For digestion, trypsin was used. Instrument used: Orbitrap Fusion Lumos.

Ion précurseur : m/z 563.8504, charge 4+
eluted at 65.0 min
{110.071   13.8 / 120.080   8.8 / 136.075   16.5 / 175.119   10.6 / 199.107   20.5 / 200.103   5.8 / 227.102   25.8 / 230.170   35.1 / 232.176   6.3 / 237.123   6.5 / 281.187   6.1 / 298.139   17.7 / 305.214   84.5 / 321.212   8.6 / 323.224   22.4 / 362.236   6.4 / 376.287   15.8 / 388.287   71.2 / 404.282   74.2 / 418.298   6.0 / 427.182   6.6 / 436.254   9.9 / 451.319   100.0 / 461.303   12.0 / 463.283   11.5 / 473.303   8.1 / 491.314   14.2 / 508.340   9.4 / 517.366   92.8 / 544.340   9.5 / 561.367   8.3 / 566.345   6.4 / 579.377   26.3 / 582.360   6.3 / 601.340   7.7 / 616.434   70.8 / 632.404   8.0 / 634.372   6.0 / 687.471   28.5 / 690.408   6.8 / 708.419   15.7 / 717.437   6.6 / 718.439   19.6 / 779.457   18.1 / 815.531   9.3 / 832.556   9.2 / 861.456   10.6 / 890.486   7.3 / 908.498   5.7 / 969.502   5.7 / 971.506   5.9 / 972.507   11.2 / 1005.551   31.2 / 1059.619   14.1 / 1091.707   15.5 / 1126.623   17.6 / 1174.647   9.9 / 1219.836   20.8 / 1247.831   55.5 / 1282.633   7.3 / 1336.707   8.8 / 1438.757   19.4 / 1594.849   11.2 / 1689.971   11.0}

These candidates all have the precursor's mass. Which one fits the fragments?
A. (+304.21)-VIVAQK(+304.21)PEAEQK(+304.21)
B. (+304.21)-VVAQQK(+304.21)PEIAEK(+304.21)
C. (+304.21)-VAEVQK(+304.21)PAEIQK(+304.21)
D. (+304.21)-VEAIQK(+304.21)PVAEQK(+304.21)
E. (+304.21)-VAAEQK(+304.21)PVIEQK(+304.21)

The answer is A.

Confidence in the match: 99%
Labelled peaks: internal PE-CO (199.11), internal AQ (200.10), internal PE (227.10), internal PEA (298.14), tag ion (305.21), a1+ (376.29), b1+ (404.28), internal PEAE (427.18), y1+ (451.32), b2+ (517.37), y2-H2O+ (561.37), y2+ (579.38), b3+ (616.43), internal AQK(+304.21) (632.40), b4+ (687.47), y3-H2O+ (690.41), y3+ (708.42), y4+ (779.46), b5+ (815.53), y5-H2O+ (890.49), y5+ (908.50), y6+ (1005.55), a6+ (1219.84), b6+ (1247.83)